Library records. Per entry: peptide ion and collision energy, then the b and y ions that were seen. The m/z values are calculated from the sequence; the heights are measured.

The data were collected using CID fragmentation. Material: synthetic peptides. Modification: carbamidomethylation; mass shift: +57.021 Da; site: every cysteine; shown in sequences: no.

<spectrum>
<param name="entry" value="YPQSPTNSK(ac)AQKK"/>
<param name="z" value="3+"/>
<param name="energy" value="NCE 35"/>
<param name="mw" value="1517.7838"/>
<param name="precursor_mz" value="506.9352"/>
<peak_list>
  <Peak mz="261.1234" intensity="13.16" label="b2"/>
  <Peak mz="366.2242" intensity="5.27" label="y6^2"/>
  <Peak mz="389.1819" intensity="5.27" label="b3"/>
  <Peak mz="474.3035" intensity="7.90" label="y4"/>
  <Peak mz="476.2140" intensity="5.27" label="b4"/>
  <Peak mz="522.2958" intensity="21.06" label="y9^2"/>
  <Peak mz="523.2511" intensity="10.53" label="b9^2"/>
  <Peak mz="565.8118" intensity="39.49" label="y10^2"/>
  <Peak mz="629.8411" intensity="57.90" label="y11^2"/>
  <Peak mz="644.4090" intensity="2.63" label="y5"/>
  <Peak mz="678.3675" intensity="100.00" label="y12^2"/>
  <Peak mz="731.4410" intensity="2.63" label="y6"/>
</peak_list>
</spectrum>

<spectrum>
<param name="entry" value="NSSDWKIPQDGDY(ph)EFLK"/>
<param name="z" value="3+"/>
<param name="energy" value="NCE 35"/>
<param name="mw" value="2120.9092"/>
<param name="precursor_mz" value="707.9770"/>
<peak_list>
  <Peak mz="202.0822" intensity="2.00" label="b2"/>
  <Peak mz="260.1969" intensity="3.00" label="y2"/>
  <Peak mz="289.1143" intensity="2.00" label="b3"/>
  <Peak mz="359.6614" intensity="3.00" label="b6^2"/>
  <Peak mz="390.1724" intensity="2.00" label="y5^2"/>
  <Peak mz="404.1412" intensity="4.00" label="b4"/>
  <Peak mz="407.2653" intensity="2.00" label="y3"/>
  <Peak mz="447.6859" intensity="1.00" label="y6^2"/>
  <Peak mz="476.1966" intensity="5.00" label="y7^2"/>
  <Peak mz="528.7591" intensity="2.00" label="b9^2"/>
  <Peak mz="533.7101" intensity="8.00" label="y8^2"/>
  <Peak mz="536.3079" intensity="3.00" label="y4"/>
  <Peak mz="586.2725" intensity="8.00" label="b10^2"/>
  <Peak mz="590.2205" intensity="2.00" label="b5"/>
  <Peak mz="597.7394" intensity="3.00" label="y9^2"/>
  <Peak mz="614.7833" intensity="30.00" label="b11^2"/>
  <Peak mz="646.2657" intensity="100.00" label="y10^2"/>
  <Peak mz="672.2968" intensity="10.00" label="b12^2"/>
  <Peak mz="718.3155" intensity="4.00" label="b6"/>
  <Peak mz="766.8553" intensity="12.00" label="y12^2"/>
  <Peak mz="779.3375" intensity="4.00" label="y5"/>
  <Peak mz="793.8116" intensity="2.00" label="b13^2"/>
  <Peak mz="831.3995" intensity="25.00" label="b7"/>
  <Peak mz="858.3329" intensity="3.00" label="b14^2"/>
  <Peak mz="859.8949" intensity="48.00" label="y13^2"/>
  <Peak mz="894.3645" intensity="5.00" label="y6"/>
  <Peak mz="917.4084" intensity="49.00" label="y14^2"/>
  <Peak mz="928.4523" intensity="2.00" label="b8"/>
  <Peak mz="931.8671" intensity="4.00" label="b15^2"/>
  <Peak mz="951.3859" intensity="11.00" label="y7"/>
  <Peak mz="960.9244" intensity="41.99" label="y15^2"/>
  <Peak mz="1056.5109" intensity="2.00" label="b9"/>
  <Peak mz="1066.4128" intensity="8.00" label="y8"/>
  <Peak mz="1291.5242" intensity="4.00" label="y10"/>
</peak_list>
</spectrum>

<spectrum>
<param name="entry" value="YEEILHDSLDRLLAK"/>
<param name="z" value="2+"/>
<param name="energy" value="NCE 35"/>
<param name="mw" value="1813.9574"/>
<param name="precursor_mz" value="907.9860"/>
<peak_list>
  <Peak mz="293.1132" intensity="9.00" label="b2"/>
  <Peak mz="331.2340" intensity="2.00" label="y3"/>
  <Peak mz="422.1558" intensity="18.01" label="b3"/>
  <Peak mz="444.3181" intensity="5.00" label="y4"/>
  <Peak mz="535.2399" intensity="16.00" label="b4"/>
  <Peak mz="550.7666" intensity="1.00" label="b9^2"/>
  <Peak mz="584.3276" intensity="9.00" label="y10^2"/>
  <Peak mz="600.4191" intensity="42.99" label="y5"/>
  <Peak mz="608.2800" intensity="3.00" label="b10^2"/>
  <Peak mz="640.8697" intensity="12.00" label="y11^2"/>
  <Peak mz="648.3239" intensity="7.00" label="b5"/>
  <Peak mz="686.3306" intensity="25.00" label="b11^2"/>
  <Peak mz="697.4117" intensity="22.00" label="y12^2"/>
  <Peak mz="715.4461" intensity="7.00" label="y6"/>
  <Peak mz="742.8726" intensity="49.00" label="b12^2"/>
  <Peak mz="761.9330" intensity="27.00" label="y13^2"/>
  <Peak mz="785.3828" intensity="45.00" label="b6"/>
  <Peak mz="799.4147" intensity="75.00" label="b13^2"/>
  <Peak mz="826.4543" intensity="11.00" label="y14^2"/>
  <Peak mz="828.5302" intensity="6.00" label="y7"/>
  <Peak mz="834.9332" intensity="100.00" label="b14^2"/>
  <Peak mz="900.4098" intensity="41.99" label="b7"/>
  <Peak mz="915.5622" intensity="39.99" label="y8"/>
  <Peak mz="987.4418" intensity="4.00" label="b8"/>
  <Peak mz="1030.5891" intensity="37.01" label="y9"/>
  <Peak mz="1100.5259" intensity="4.00" label="b9"/>
  <Peak mz="1167.6481" intensity="47.00" label="y10"/>
  <Peak mz="1215.5529" intensity="36.01" label="b10"/>
  <Peak mz="1280.7321" intensity="23.00" label="y11"/>
  <Peak mz="1371.6539" intensity="6.00" label="b11"/>
  <Peak mz="1393.8162" intensity="2.00" label="y12"/>
  <Peak mz="1484.7380" intensity="6.00" label="b12"/>
  <Peak mz="1522.8588" intensity="2.00" label="y13"/>
  <Peak mz="1597.8220" intensity="8.00" label="b13"/>
  <Peak mz="1668.8591" intensity="3.00" label="b14"/>
</peak_list>
</spectrum>

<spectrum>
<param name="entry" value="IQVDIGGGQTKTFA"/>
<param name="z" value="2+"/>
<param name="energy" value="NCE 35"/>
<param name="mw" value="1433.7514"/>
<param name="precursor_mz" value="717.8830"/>
<peak_list>
  <Peak mz="237.1234" intensity="9.00" label="y2"/>
  <Peak mz="242.1499" intensity="16.00" label="b2"/>
  <Peak mz="338.1711" intensity="8.00" label="y3"/>
  <Peak mz="341.2183" intensity="8.00" label="b3"/>
  <Peak mz="376.7005" intensity="1.00" label="y7^2"/>
  <Peak mz="405.2112" intensity="4.00" label="y8^2"/>
  <Peak mz="456.2453" intensity="17.00" label="b4"/>
  <Peak mz="466.2660" intensity="8.00" label="y4"/>
  <Peak mz="490.2640" intensity="5.00" label="y10^2"/>
  <Peak mz="547.7775" intensity="6.00" label="y11^2"/>
  <Peak mz="549.3011" intensity="7.00" label="b11^2"/>
  <Peak mz="567.3137" intensity="16.00" label="y5"/>
  <Peak mz="569.3293" intensity="22.00" label="b5"/>
  <Peak mz="597.3117" intensity="5.00" label="y12^2"/>
  <Peak mz="599.8250" intensity="37.01" label="b12^2"/>
  <Peak mz="626.3508" intensity="14.00" label="b6"/>
  <Peak mz="661.3409" intensity="10.00" label="y13^2"/>
  <Peak mz="673.3591" intensity="100.00" label="b13^2"/>
  <Peak mz="683.3723" intensity="8.00" label="b7"/>
  <Peak mz="695.3723" intensity="15.00" label="y6"/>
  <Peak mz="740.3937" intensity="4.00" label="b8"/>
  <Peak mz="752.3937" intensity="9.00" label="y7"/>
  <Peak mz="809.4152" intensity="15.00" label="y8"/>
  <Peak mz="866.4366" intensity="71.00" label="y9"/>
  <Peak mz="868.4523" intensity="15.00" label="b9"/>
  <Peak mz="969.5000" intensity="12.00" label="b10"/>
  <Peak mz="979.5208" intensity="22.00" label="y10"/>
  <Peak mz="1094.5476" intensity="28.00" label="y11"/>
  <Peak mz="1097.5950" intensity="37.01" label="b11"/>
  <Peak mz="1193.6161" intensity="38.99" label="y12"/>
  <Peak mz="1198.6426" intensity="34.01" label="b12"/>
</peak_list>
</spectrum>

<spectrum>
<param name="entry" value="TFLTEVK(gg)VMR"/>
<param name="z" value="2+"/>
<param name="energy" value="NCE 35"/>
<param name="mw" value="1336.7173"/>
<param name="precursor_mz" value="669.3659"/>
<peak_list>
  <Peak mz="249.1234" intensity="31.01" label="b2"/>
  <Peak mz="306.1594" intensity="24.00" label="y2"/>
  <Peak mz="362.2074" intensity="16.00" label="b3"/>
  <Peak mz="373.7207" intensity="1.00" label="y5^2"/>
  <Peak mz="405.2278" intensity="39.99" label="y3"/>
  <Peak mz="438.2420" intensity="5.00" label="y6^2"/>
  <Peak mz="463.2551" intensity="11.00" label="b4"/>
  <Peak mz="467.2556" intensity="2.00" label="b7^2"/>
  <Peak mz="488.7658" intensity="17.00" label="y7^2"/>
  <Peak mz="516.7899" intensity="4.00" label="b8^2"/>
  <Peak mz="545.3079" intensity="100.00" label="y8^2"/>
  <Peak mz="582.3101" intensity="5.00" label="b9^2"/>
  <Peak mz="592.2977" intensity="17.00" label="b5"/>
  <Peak mz="618.8421" intensity="11.00" label="y9^2"/>
  <Peak mz="647.3657" intensity="81.98" label="y4"/>
  <Peak mz="691.3661" intensity="14.00" label="b6"/>
  <Peak mz="746.4341" intensity="50.98" label="y5"/>
  <Peak mz="875.4767" intensity="41.99" label="y6"/>
  <Peak mz="933.5040" intensity="23.00" label="b7"/>
  <Peak mz="976.5244" intensity="71.00" label="y7"/>
  <Peak mz="1032.5724" intensity="18.99" label="b8"/>
  <Peak mz="1089.6085" intensity="29.00" label="y8"/>
  <Peak mz="1163.6129" intensity="20.00" label="b9"/>
</peak_list>
</spectrum>